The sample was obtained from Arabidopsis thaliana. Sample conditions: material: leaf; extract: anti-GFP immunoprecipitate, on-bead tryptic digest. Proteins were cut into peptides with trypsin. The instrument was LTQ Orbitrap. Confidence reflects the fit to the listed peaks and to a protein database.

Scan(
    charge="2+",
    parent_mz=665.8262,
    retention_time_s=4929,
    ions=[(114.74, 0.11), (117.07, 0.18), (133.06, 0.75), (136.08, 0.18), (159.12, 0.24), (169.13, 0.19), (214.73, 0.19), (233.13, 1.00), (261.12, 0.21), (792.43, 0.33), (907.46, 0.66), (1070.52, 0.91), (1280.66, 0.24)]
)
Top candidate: M[Oxidation]IYDVNSGLFR
Confidence: 0.90
Formula: C59H91N15O18S | Cleavages seen: 3 of 10 | Protein match: Wound-induced basic protein (At3g07230, A0A654F4Y0) | Measured neutral mass: 1329.638 Da
Fragment assignments: {"136.08": "Y immonium", "233.13": "a2", "261.12": "b2", "792.43": "y7", "907.46": "y8", "1070.52": "y9"}